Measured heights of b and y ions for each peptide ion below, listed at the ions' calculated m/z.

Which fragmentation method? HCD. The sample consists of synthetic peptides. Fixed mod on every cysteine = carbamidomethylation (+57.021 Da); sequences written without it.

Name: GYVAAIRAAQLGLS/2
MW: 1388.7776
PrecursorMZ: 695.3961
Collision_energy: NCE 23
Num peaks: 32
106.050 9 y1
219.134 211 y2
221.092 115 b2
276.155 145 y3
320.160 185 b3
389.239 302 y4
391.198 93 b4
437.251 11 b9++
462.235 125 b5
501.280 190 b10++
517.298 171 y5
535.819 22 y11++
557.822 192 b11++
575.319 60 b6
585.354 31 y12++
586.333 999 b12++
588.335 35 y6
642.875 292 b13++
659.372 39 y7
666.885 32 y13++
731.420 104 b7
802.457 65 b8
815.473 113 y8
873.494 237 b9
928.557 108 y9
999.595 108 y10
1001.553 351 b10
1070.632 137 y11
1114.637 250 b11
1169.700 16 y12
1171.658 366 b12
1284.742 4 b13

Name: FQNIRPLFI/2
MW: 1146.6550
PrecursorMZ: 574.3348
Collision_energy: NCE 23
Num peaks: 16
132.102 65 y1
276.134 529 b2
279.170 258 y2
390.177 117 b3
435.253 66 b7++
489.307 189 y4
500.801 116 y8++
503.261 73 b4
508.787 337 b8++
645.408 265 y5
659.362 235 b5
758.492 155 y6
869.499 299 b7
872.535 999 y7
1000.594 24 y8
1016.568 121 b8

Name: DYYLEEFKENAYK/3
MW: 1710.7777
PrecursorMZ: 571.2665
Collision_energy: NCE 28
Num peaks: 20
147.113 53 y1
279.098 151 b2
310.176 27 y2
376.701 6 y6++
381.213 7 y3
442.161 35 b3
450.235 35 y7++
495.256 18 y4
514.756 35 y8++
555.245 4 b4
579.277 189 y9++
624.299 37 y5
635.819 430 y10++
717.351 999 y11++
752.394 30 y6
798.883 18 y12++
899.462 42 y7
1028.505 35 y8
1157.547 46 y9
1270.631 4 y10

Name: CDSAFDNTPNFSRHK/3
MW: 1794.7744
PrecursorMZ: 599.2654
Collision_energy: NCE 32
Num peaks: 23
147.113 142 y1
276.065 337 b2
284.172 63 y2
363.097 195 b3
434.134 95 b4
440.273 28 y3
443.238 390 y7++
493.762 79 y8++
527.305 130 y4
550.783 334 y9++
581.202 31 b5
608.297 207 y10++
674.373 133 y5
681.831 397 y11++
696.229 74 b6
717.350 198 y12++
760.866 480 y13++
788.416 189 y6
818.379 228 y14++
885.469 999 y7
986.517 62 y8
1100.560 58 y9
1215.587 58 y10

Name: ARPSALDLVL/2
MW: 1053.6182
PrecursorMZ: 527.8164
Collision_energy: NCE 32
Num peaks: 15
132.102 73 y1
228.146 36 b2
231.170 93 y2
298.679 14 b6++
344.254 1 y3
356.193 99 b7++
412.230 6 b4
412.735 83 b8++
462.269 17 b9++
483.267 51 b5
596.352 41 b6
711.378 999 b7
824.462 763 b8
827.487 3 y8
923.531 109 b9

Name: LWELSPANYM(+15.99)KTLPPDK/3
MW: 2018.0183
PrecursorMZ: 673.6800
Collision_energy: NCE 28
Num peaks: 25
147.113 110 y1
300.171 767 b2
359.193 132 y3
429.213 300 b3
456.245 900 y4
542.297 43 b4
554.789 17 y9++
569.329 56 y5
611.810 96 y10++
629.329 18 b5
647.329 53 y11++
670.377 52 y6
695.855 999 y12++
725.855 91 b12++
739.371 670 y13++
782.397 51 b13++
795.913 417 y14++
798.472 35 y7
860.435 770 y15++
879.450 19 b15++
953.474 117 y16++
1108.571 60 y9
1222.614 34 y10
1293.651 31 y11
1390.703 64 y12

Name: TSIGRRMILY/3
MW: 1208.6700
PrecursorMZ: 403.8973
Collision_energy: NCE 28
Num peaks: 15
182.081 139 y1
189.087 40 b2
295.165 24 y2
336.201 12 b6++
401.721 41 b7++
408.249 8 y3
426.250 2 y6++
454.760 91 y7++
458.263 171 b8++
511.302 533 y8++
514.805 223 b9++
554.818 999 y9++
695.391 2 y5
802.435 2 b7
915.519 5 b8

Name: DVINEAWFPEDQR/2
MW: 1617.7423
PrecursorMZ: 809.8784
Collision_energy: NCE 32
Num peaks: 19
175.119 71 y1
215.103 323 b2
303.178 769 y2
328.187 97 b3
396.188 3 y6++
418.204 89 y3
442.230 54 b4
547.247 29 y4
571.272 135 b5
642.309 65 b6
644.300 999 y5
791.368 722 y6
828.389 33 b7
975.457 29 b8
977.448 641 y7
1048.485 416 y8
1177.527 140 y9
1291.570 229 y10
1404.654 32 y11

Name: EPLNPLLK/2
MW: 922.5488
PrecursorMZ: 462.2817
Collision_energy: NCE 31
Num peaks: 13
147.113 198 y1
227.103 6 b2
235.670 7 y4++
260.197 326 y2
292.692 3 y5++
340.187 5 b3
349.234 5 y6++
373.281 69 y3
397.760 96 y7++
470.334 999 y4
584.377 302 y5
697.461 190 y6
794.513 8 y7

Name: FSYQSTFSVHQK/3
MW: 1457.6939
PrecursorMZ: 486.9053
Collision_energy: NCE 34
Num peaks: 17
147.113 999 y1
235.108 189 b2
275.171 162 y2
299.669 28 y5++
373.203 71 y6++
412.230 436 y3
423.727 34 y7++
467.243 72 y8++
511.299 119 y4
526.230 38 b4
598.331 426 y5
612.804 66 y10++
656.320 72 y11++
745.399 235 y6
846.447 164 y7
933.479 293 y8
1061.537 60 y9

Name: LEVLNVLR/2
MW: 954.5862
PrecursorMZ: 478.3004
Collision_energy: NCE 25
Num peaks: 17
175.119 43 y1
243.134 761 b2
251.161 2 y4++
288.203 52 y2
307.703 13 y5++
342.202 172 b3
357.237 52 y6++
387.271 47 y3
421.758 7 y7++
455.286 18 b4
501.314 299 y4
569.329 7 b5
614.398 480 y5
668.398 9 b6
713.467 999 y6
781.482 2 b7
842.509 188 y7